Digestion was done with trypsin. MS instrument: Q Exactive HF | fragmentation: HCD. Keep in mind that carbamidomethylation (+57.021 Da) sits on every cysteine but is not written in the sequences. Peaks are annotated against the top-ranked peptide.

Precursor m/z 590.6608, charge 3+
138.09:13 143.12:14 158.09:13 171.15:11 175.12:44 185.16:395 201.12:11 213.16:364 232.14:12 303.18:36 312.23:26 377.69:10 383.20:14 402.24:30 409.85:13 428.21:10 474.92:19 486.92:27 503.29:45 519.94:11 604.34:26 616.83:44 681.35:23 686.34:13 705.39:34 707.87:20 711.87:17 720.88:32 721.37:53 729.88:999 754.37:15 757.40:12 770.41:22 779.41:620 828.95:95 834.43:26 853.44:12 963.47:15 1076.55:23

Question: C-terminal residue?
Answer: That is arginine (R).

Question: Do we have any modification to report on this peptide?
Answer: No, none to report.

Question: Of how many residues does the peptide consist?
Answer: The peptide is 16 residues long.

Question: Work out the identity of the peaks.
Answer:
| m/z | ion |
|---|---|
| 158.09 | y1-NH3 |
| 175.12 | y1 |
| 185.16 | a2 |
| 201.12 | int TV |
| 213.16 | b2 |
| 232.14 | y2 |
| 303.18 | y3 |
| 312.23 | b3 |
| 383.20 | int PER |
| 402.24 | y4 |
| 486.92 | y13(3+) |
| 503.29 | y5 |
| 519.94 | y14(3+) |
| 604.34 | y6 |
| 616.83 | y11(2+) |
| 681.35 | y12(2+) |
| 705.39 | y7 |
| 720.88 | y13-H2O(2+) |
| 721.37 | y13-NH3(2+) |
| 729.88 | y13(2+) |
| 754.37 | int PERLEE |
| 770.41 | y14-H2O(2+) |
| 779.41 | y14(2+) |
| 828.95 | y15(2+) |
| 834.43 | y8 |
| 963.47 | y9 |
| 1076.55 | y10 |

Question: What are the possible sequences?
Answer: LVVPERLEETTTVAGR
Certainty: 0.99